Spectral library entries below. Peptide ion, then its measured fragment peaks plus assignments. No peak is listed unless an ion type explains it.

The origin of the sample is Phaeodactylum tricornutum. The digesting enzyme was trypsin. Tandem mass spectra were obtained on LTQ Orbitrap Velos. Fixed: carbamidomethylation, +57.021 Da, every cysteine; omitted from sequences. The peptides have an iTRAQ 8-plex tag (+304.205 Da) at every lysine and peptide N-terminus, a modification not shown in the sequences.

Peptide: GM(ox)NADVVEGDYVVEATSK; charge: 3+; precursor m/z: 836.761
136.076 <100> "Y immonium"
229.118 <25> "int VE"
284.087 <12> "int EGD-H2O"
302.098 <29> "int EGD"
305.209 <11> "intact tag"
336.120 <5> "int GDY"
451.313 <38> "y1"
509.265 <4> "b2"
538.347 <46> "y2"
639.394 <57> "y3"
692.424 <7> "y4-H2O"
694.347 <12> "b4"
710.429 <45> "y4"
809.372 <47> "b5"
821.460 <12> "y5-H2O"
839.471 <63> "y5"
908.441 <97> "b6"
920.525 <6> "y6-H2O"
938.542 <60> "y6"
1007.509 <66> "b7"
1037.617 <15> "y7"
1136.554 <20> "b8"
1193.578 <4> "b9"
1308.597 <83> "b10"
1471.656 <24> "b11"
1570.714 <8> "b12"
Match confidence: secure

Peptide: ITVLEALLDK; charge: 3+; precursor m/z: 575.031
102.055 <14> "E immonium"
199.180 <6> "int LL-CO"
201.087 <4> "int EA"
227.176 <3> "int LL"
229.118 <2> "int LD"
243.133 <17> "int LE"
305.210 <12> "intact tag"
314.171 <6> "int LEA"
342.202 <4> "int VLE"
418.293 <24> "b1"
451.315 <51> "y1"
501.330 <12> "b2-H2O"
519.341 <23> "b2"
548.328 <4> "y2-H2O"
566.342 <100> "y2"
590.417 <5> "a3"
600.399 <14> "b3-H2O"
618.410 <72> "b3"
661.413 <2> "y3-H2O"
679.426 <62> "y3"
731.493 <41> "b4"
792.510 <16> "y4"
832.541 <3> "a5"
860.536 <56> "b5"
863.546 <9> "y5"
903.577 <3> "a6"
931.573 <71> "b6"
992.593 <6> "y6"
1044.655 <14> "b7"
Match confidence: secure

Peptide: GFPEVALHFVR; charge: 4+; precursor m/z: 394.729
110.071 <10> "H immonium"
171.113 <2> "int VA"
175.119 <7> "y1"
199.108 <17> "int PE-CO"
201.123 <6> "int EV-CO"
227.103 <26> "int PE"
229.118 <2> "int EV"
274.188 <4> "y2"
279.661 <11> "y4²⁺"
300.155 <2> "int EVA"
305.212 <3> "intact tag"
322.187 <1> "int ALH"
326.171 <8> "int PEV"
334.239 <1> "a1"
336.203 <4> "y5²⁺"
356.538 <47> "y9³⁺"
362.231 <100> "b1"
371.721 <9> "y6²⁺"
397.208 <7> "int PEVA"
421.256 <35> "y3"
476.772 <9> "y8-H2O²⁺"
481.305 <18> "a2"
485.777 <11> "y8²⁺"
509.300 <22> "b2"
534.303 <31> "y9²⁺"
558.315 <20> "y4"
671.398 <13> "y5"
742.435 <24> "y6"
841.504 <19> "y7"
970.547 <10> "y8"
Match confidence: secure